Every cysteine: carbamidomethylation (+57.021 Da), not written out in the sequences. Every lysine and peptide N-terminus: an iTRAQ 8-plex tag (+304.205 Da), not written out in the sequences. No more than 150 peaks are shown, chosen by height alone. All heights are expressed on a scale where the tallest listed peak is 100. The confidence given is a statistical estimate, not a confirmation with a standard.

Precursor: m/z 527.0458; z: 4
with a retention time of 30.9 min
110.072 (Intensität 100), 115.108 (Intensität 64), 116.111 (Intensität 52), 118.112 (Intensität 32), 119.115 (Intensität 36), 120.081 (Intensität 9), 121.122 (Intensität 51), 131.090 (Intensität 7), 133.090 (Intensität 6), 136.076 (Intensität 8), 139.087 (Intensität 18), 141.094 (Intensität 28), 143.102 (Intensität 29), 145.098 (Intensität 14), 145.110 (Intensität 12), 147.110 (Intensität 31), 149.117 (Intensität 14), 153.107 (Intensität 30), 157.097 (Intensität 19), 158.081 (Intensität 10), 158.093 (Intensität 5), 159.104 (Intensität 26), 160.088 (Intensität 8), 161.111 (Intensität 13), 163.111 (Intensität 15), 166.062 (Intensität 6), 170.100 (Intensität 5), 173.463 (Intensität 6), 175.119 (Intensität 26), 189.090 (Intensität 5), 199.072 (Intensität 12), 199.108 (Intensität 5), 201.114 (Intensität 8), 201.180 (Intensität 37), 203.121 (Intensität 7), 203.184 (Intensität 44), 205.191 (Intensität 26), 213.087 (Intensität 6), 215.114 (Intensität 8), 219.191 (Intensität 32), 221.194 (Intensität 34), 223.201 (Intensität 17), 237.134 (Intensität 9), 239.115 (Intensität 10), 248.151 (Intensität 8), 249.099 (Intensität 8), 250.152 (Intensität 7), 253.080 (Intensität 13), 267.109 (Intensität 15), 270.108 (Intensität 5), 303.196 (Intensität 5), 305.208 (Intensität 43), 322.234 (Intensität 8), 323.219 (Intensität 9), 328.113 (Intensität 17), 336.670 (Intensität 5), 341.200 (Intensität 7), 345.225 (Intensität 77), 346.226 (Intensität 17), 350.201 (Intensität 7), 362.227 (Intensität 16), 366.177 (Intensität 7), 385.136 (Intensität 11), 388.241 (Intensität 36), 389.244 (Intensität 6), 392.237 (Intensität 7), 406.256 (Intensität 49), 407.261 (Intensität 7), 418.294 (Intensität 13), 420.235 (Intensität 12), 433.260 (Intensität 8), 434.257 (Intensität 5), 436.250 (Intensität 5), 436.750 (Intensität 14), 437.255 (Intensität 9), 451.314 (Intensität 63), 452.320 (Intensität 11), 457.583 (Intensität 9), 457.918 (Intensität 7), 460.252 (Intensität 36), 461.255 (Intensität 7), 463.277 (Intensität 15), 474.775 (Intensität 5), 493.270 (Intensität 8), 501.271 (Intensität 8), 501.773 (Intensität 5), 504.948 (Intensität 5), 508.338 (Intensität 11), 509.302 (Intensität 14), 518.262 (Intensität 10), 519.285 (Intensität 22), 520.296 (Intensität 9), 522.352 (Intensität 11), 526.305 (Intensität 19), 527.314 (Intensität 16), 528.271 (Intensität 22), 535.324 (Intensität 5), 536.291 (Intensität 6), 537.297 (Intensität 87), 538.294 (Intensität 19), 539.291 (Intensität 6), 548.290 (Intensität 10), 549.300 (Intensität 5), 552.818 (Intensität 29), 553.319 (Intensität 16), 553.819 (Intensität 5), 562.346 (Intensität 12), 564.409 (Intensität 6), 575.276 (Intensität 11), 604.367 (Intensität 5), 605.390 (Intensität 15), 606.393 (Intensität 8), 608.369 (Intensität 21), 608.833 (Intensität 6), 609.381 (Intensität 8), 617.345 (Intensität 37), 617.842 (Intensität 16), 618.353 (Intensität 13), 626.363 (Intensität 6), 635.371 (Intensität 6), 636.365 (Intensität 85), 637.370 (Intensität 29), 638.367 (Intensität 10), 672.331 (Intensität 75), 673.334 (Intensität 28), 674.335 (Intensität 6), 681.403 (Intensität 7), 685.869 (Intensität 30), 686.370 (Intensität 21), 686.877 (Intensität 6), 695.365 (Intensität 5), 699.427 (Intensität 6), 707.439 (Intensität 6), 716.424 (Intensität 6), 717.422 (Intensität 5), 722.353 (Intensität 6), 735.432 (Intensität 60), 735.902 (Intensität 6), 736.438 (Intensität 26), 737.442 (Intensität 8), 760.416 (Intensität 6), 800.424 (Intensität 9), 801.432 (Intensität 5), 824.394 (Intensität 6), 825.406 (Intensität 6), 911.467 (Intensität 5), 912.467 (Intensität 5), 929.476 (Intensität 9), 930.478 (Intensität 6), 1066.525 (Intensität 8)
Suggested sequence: TMVVHEKPDDLGR (0.99)
PTMs: only the fixed ones
Matched intensity: 53%
Bonds covered: 11 of 12
Protein match: Superoxide dismutase [Cu-Zn] (SOD1, P04178)
Residues: 116-128
Neutral mass: 2104.154 Da
Stretches of unproven order: L11-G12
Ion assignments:
| m/z | ion |
|---|---|
| 175.119 | y1 |
| 345.225 | y3 |
| 460.252 | y4 |
| 575.276 | y5 |
| 672.331 | y6 |
| 336.670 | y6++ |
| 552.818 | y7++ |
| 617.345 | y8++ |
| 685.869 | y9++ |
| 457.583 | y9+++ |
| 406.256 | b1 |
| 537.297 | b2 |
| 636.365 | b3 |
| 735.432 | b4 |
| 436.750 | b5++ |
| 501.271 | b6++ |
| 549.300 | b9+++ |
| 158.093 | y1-NH3 |
| 215.114 | y2-NH3 |
| 608.833 | y8-NH3++ |
| 519.285 | b2-H2O |
| 509.302 | a2 |
| 608.369 | a3 |
| 707.439 | a4 |
| 213.087 | internal PD |
| 237.134 | internal VH |
| 239.115 | internal HE-CO |
| 249.099 | internal HE-H2O |
| 267.109 | internal HE |
| 328.113 | internal PDD |
| 366.177 | internal VHE |
| 562.346 | internal EK |
| 760.416 | internal KPDD |
| 110.072 | immonium H |
| 115.108 | reporter ion |
| 116.111 | reporter ion |
| 118.112 | reporter ion |
| 119.115 | reporter ion |
| 121.122 | reporter ion |
| 346.226 | y3 iso1 |
| 407.261 | b1 iso1 |
| 437.255 | b5++ iso1 |
| 457.918 | y9+++ iso1 |
| 461.255 | y4 iso1 |
| 501.773 | b6++ iso1 |
| 553.319 | y7++ iso1 |
| 553.819 | y7++ iso2 |
| 617.842 | y8++ iso1 |
| 637.370 | b3 iso1 |
| 673.334 | y6 iso1 |
| 674.335 | y6 iso2 |
| 686.370 | y9++ iso1 |
| 686.877 | y9++ iso2 |
| 736.438 | b4 iso1 |
| 737.442 | b4 iso2 |

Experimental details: Species of origin: Sus scrofa domesticus. Digestion: trypsin. Instrument = Orbitrap Fusion; fragmentation = HCD.